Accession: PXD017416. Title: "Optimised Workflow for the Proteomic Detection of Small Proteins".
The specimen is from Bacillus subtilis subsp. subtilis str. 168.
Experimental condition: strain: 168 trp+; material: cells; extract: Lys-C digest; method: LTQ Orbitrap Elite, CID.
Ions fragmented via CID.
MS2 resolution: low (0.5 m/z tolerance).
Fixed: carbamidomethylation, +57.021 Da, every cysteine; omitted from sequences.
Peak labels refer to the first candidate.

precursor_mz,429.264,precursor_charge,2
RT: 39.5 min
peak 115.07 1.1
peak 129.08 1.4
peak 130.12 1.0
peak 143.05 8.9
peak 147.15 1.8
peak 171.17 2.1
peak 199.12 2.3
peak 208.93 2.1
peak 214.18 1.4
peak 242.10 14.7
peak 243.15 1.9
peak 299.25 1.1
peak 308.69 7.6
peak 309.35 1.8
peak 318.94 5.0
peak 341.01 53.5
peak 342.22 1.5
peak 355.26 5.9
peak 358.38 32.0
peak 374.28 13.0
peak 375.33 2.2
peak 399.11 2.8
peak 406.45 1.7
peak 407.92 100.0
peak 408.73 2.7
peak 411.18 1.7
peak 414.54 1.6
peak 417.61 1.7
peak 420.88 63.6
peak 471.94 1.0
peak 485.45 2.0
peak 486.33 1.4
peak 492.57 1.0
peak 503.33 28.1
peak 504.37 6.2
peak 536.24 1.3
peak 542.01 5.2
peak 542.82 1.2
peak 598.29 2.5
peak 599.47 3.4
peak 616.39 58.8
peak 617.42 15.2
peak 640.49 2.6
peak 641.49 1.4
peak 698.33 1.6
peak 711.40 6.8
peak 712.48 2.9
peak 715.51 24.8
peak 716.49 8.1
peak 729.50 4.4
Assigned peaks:
mz,ion
616.39,y5
358.38,y6(2+)
503.33,y4
715.51,y6
617.42,y5+i
242.10,b2
374.28,y3
143.05,b1
716.49,y6+i
308.69,y5(2+)
711.40,b6
504.37,y4+i
355.26,b3
712.48,b6+i
640.49,b5
598.29,y5-H2O
375.33,y3+i
485.45,y4-H2O
147.15,y1
641.49,b5+i
Call: [Carbamyl]-VVLERAK (0.80)